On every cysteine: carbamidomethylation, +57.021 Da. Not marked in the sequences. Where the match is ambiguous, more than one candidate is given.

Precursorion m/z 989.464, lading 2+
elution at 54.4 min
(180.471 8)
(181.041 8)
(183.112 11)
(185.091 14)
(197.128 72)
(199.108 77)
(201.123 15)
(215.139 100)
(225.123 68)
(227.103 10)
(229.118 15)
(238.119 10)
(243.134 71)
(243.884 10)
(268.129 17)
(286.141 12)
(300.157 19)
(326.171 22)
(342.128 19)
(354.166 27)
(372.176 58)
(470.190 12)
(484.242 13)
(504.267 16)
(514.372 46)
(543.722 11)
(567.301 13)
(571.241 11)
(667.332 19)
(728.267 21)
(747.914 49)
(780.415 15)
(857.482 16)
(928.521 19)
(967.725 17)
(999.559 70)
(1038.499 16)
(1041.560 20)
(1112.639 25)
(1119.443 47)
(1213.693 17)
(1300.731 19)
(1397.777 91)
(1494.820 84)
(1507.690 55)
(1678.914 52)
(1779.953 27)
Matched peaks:
* 504.267 = y4
* 667.332 = y5 +Y
* 780.415 = y6 +L
* 1038.499 = y8 +EE
* 1507.690 = y12
* 243.134 = b2 +EL
* 372.176 = b3 +E
* 225.123 = b2-18
* 354.166 = b3-18
* 215.139 = a2
* 326.171 = internal EVP
* 342.128 = internal PED
* 470.190 = internal PEDQ
Sequence: ELEVPEDQEELYDIEK, 90%
Elemental formula: C86H132N18O35 | Monoisotopic mass: 1976.9102 Da | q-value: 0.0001 | Taxon: Leishmania mexicana | Precursor neutral mass: 1976.913 Da | Residues whose order the peaks leave open: E1-L2, P5-Q8, D13-K16
Likely co-fragmented peptide: TPTPSPPSTIAANNDLILR [z=2] - b2 199.108, b3 300.157, b5 484.242, y4 514.372, y7 857.482, y8 928.521, y9 999.559, y10 1112.639, y11 1213.693, y12 1300.731, y13 1397.777, y14 1494.820, y16 1678.914, y17 1779.953

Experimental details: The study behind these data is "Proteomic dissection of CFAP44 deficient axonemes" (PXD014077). The sample was obtained from Leishmania mexicana MHOM/GT/2001/U1103. The sample: strain: MHOM/GT/2001/U1103 Cas9 T7; material: flagellar skeletons (axonemes) of promastigotes; genotype: parental (Cas9 T7); extract: detergent- and salt-insoluble flagellar skeleton fraction. Proteins were proteolysed with trypsin. MS2 spectra: HCD, acquired on Q Exactive.